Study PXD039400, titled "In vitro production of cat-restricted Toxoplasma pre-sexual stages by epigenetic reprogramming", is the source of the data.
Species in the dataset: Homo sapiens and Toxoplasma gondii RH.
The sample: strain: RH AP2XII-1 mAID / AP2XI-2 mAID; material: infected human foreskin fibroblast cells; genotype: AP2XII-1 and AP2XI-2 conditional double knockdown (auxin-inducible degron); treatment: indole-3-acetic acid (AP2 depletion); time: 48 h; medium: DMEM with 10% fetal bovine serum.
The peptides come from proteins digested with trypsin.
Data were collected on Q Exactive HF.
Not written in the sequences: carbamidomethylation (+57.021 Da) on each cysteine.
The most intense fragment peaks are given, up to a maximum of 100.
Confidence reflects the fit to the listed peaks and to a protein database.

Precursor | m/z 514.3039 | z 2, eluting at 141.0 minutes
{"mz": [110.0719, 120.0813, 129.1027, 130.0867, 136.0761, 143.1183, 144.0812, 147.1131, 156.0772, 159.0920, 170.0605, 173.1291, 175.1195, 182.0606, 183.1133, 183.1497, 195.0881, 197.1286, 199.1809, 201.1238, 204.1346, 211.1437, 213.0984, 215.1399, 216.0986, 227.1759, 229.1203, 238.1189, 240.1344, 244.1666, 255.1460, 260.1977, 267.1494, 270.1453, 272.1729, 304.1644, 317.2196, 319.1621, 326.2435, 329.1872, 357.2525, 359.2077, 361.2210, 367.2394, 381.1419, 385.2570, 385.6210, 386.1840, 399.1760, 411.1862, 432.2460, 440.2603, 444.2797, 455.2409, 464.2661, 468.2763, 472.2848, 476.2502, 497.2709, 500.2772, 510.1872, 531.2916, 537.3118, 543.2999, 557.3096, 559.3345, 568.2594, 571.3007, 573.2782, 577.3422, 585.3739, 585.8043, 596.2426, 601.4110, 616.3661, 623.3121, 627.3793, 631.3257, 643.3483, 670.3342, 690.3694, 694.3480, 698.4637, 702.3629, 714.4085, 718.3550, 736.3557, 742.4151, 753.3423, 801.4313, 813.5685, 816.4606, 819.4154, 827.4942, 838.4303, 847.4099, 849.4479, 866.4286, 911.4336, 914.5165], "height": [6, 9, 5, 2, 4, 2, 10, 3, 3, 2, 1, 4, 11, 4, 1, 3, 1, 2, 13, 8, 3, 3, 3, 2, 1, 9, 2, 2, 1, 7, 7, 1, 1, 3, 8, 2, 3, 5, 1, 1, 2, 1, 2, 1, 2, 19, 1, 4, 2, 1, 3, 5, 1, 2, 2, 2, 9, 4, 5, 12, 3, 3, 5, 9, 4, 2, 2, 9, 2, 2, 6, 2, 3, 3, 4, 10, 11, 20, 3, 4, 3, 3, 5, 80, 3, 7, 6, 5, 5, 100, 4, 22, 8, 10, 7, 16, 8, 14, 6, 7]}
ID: LLVAMDLPR (confidence 99%)
Formula: C46H82N12O12S | Intensity explained: 44% | Observed mass: 1026.593 Da
Peak annotations: 175.1195 -> y1, 183.1497 -> int(LP-CO), 199.1809 -> a2, 201.1238 -> int(DL-CO), 211.1437 -> int(LP), 227.1759 -> b2, 229.1203 -> int(DL), 255.1460 -> y2-NH3, 272.1729 -> y2, 326.2435 -> b3, 385.2570 -> y3, 631.3257 -> y5, 643.3483 -> b6, 702.3629 -> y6, 801.4313 -> y7, 914.5165 -> y8